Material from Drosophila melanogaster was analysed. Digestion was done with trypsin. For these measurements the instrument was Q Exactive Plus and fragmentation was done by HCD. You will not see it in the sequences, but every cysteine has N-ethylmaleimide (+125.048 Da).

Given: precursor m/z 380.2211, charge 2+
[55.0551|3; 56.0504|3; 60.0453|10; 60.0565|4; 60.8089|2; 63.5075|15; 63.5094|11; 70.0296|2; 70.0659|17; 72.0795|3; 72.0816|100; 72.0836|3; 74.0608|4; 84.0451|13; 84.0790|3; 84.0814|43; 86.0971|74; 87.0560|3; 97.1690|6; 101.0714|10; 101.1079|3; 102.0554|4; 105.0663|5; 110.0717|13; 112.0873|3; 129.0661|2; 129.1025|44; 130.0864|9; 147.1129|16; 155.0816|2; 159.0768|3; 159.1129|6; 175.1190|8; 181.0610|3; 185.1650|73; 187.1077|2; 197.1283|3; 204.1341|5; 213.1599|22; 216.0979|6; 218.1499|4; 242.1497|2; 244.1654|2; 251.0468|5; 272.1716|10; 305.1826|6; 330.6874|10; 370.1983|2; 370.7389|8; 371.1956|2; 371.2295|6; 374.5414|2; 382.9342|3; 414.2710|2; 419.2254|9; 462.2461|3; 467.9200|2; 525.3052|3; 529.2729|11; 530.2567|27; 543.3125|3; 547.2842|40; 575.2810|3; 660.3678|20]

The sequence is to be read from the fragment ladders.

Precursor neutral mass is 758.428 Da (m/z 380.2211, charge state 2+).

Starting from water plus a proton (19.018), the y series reads from the C-terminus:
y1 147.1129: +128.0951 = K
y2 204.1341: +57.0212 = G
y3 305.1826: +101.0485 = T
y4 419.2254: +114.0428 = N
y5 547.2842: +128.0588 = Q
y6 660.3678: +113.0836 = L/I
Delta mass, final y ion to intact peptide (MH+): 99.07 = V

Match: VLQNTGK, calculated mass 758.429 Da. Note that the steps do not separate L from I.

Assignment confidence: 0.99
Fragment assignments: 72.0816 imm. V; 74.0608 imm. T; 84.0451 imm. Q-17; 84.0814 imm. K-17; 86.0971 imm. L/I; 87.0560 imm. N; 101.0714 imm. Q; 101.1079 imm. K; 129.1025 y1-18; 130.0864 y1-17; 147.1129 y1; 159.0768 int(TG); 185.1650 a2; 187.1077 y2-17; 204.1341 y2; 213.1599 b2; 216.0979 int(NT); 242.1497 int(LQ); 305.1826 y3; 330.6874 y6^2; 419.2254 y4; 529.2729 y5-18; 530.2567 y5-17; 547.2842 y5; 660.3678 y6